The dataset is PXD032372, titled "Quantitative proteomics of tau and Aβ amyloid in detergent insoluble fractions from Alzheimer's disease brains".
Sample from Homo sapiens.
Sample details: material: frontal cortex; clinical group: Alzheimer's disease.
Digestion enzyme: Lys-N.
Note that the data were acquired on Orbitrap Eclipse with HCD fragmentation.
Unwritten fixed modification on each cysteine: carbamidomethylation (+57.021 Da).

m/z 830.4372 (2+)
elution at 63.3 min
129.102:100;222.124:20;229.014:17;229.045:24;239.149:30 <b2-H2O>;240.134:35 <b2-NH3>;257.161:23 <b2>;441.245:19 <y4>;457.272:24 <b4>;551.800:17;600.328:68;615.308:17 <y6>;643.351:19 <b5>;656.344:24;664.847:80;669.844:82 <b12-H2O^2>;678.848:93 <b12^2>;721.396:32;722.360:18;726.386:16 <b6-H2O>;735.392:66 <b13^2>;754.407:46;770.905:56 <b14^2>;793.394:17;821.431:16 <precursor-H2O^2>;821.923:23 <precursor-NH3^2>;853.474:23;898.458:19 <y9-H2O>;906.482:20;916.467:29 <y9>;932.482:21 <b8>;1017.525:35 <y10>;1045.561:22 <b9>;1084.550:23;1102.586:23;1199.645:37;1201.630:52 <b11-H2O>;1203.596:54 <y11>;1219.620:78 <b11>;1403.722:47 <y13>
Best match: KQSIWTSTISSHLAT
P(correct): 99%
Lower-ranked matches: nothing close
Precursor error: -1.8 ppm; Bonds covered: 10 of 14; Protein: Dihydropteridine reductase (QDPR, P09417); Species: Homo sapiens
Another precursor seems to contribute: KGTEAPAVVTEEEDDDEETAPPVIAPRPDHT (4+), giving 722.36 [y6], 754.41 [b8], 793.39 [y7], 853.47 [b9], 906.48 [y8], 1199.65 [y11]